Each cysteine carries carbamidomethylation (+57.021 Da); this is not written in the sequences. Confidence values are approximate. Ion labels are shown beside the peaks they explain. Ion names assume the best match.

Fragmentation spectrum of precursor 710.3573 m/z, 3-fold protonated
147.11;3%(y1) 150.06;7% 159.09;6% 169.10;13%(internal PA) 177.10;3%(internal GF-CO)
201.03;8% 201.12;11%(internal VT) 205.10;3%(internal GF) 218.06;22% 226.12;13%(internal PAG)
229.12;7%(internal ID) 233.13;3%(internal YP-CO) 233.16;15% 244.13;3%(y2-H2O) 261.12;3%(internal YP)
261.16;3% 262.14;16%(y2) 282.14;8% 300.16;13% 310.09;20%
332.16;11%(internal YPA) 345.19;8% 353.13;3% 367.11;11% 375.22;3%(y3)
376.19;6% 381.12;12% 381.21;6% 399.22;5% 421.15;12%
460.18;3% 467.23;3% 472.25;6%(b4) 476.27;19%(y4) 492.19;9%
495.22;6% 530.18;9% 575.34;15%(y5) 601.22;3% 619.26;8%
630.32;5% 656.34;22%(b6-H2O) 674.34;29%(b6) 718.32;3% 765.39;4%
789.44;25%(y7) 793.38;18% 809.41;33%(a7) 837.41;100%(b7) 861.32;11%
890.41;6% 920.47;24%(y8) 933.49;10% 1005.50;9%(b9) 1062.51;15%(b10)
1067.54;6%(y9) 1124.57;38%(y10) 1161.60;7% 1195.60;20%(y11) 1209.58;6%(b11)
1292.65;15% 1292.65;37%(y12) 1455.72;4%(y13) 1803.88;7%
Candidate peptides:
- VRTDTTYPAGFMDVVTIDK (99%)
Modified residues: none
Monoisotopic mass: 2128.0511 Da
Mass error: -0.5 ppm
Backbone bonds with an ion: 13 of 18
Protein: 40S ribosomal protein S4 (NEMVEDRAFT_v1g173646, A7SRV8)
Residues: 76-94
Taxon: Nematostella vectensis
Observed mass: 2128.050 Da

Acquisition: Taxonomy: Nematostella vectensis. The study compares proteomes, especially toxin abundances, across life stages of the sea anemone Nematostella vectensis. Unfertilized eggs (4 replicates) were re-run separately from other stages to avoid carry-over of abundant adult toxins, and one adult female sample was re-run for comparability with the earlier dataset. The protease used was trypsin. The mass spectrometer used for acquisition was Q Exactive. Peaks come from MaxQuant's processed lists, in which most multiply charged fragments are given as 1+.